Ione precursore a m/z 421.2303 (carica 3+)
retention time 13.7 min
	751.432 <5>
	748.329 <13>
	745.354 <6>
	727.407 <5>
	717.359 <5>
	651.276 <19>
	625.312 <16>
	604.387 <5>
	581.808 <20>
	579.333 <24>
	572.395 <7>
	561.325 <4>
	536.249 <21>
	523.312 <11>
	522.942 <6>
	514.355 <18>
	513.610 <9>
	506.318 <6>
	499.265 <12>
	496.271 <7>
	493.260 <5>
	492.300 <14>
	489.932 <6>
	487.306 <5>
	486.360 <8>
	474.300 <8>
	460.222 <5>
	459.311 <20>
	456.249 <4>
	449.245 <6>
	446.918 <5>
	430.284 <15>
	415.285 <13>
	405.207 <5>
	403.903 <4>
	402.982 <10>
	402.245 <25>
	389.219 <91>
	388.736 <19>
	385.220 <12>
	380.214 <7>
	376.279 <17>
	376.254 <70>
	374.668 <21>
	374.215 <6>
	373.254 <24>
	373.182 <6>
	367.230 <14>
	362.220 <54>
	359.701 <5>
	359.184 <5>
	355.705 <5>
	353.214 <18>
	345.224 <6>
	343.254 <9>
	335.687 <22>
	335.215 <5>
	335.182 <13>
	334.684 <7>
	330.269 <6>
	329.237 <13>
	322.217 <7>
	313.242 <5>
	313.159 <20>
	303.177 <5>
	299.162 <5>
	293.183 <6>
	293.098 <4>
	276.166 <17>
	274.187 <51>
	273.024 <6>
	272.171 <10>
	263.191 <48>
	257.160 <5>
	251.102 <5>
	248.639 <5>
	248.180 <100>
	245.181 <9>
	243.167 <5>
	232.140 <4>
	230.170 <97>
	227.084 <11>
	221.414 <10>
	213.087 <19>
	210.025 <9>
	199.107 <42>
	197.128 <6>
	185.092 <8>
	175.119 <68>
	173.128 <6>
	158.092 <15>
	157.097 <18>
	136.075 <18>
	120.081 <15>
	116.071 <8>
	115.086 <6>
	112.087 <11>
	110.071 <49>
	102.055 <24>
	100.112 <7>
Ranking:
#1 VGK(+229.16)PDMETR: 99%
Mods: a TMT 6/10/11-plex tag on K3; Precursor error: -0.7 ppm; Intensity explained: 23%; Bonds covered: 8 of 8; Species: Oceanidesulfovibrio marinus; Measured neutral mass: 1260.669 Da
Fragment matches:
mz,ion
102.055,Imm-E
112.087,Imm-R-NH3
157.097,b(2)
158.092,y(1)-NH3
175.119,y(1)
230.170,tag ion
276.166,y(2)
374.668,y(6)++
405.207,y(3)
486.360,a(3)
514.355,b(3)
536.249,y(4)
581.808,y(8)++
651.276,y(5)
748.329,y(6)

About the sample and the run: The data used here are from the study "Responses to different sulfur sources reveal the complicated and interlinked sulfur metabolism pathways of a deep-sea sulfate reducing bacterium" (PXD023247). Organism(s): Oceanidesulfovibrio marinus. The sample: run type: fraction series; strain: CS1; material: cells. The proteins had been digested by trypsin. Which instrument and fragmentation? Q Exactive Plus and HCD.